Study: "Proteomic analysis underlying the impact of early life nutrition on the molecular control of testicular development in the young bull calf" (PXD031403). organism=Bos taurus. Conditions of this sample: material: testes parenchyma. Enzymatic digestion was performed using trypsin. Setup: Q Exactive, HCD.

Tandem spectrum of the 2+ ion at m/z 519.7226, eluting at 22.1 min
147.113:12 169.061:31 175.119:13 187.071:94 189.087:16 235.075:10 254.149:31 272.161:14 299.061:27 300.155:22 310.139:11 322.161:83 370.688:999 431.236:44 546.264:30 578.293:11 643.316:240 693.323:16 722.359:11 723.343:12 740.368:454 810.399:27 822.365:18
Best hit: DTEDGSTWK (high)
Monoisotopic mass: 1037.4302 Da
Error: +0.5 ppm
Bond coverage: 4 of 8
Measured neutral mass: 1037.431 Da
Residues whose order the peaks leave open: D1-T2, G5-W8
Peak assignments:
| m/z | ion |
|---|---|
| 147.113 | y1 |
| 189.087 | a2 |
| 578.293 | y5 |
| 693.323 | y6 |
| 822.365 | y7 |
Further peaks fit a co-eluting peptide: EGIPPDQQR (2+), giving y1 175.119, b2 187.071, b3 300.155, y3 431.236, y4 546.264, y5 643.316, y6 740.368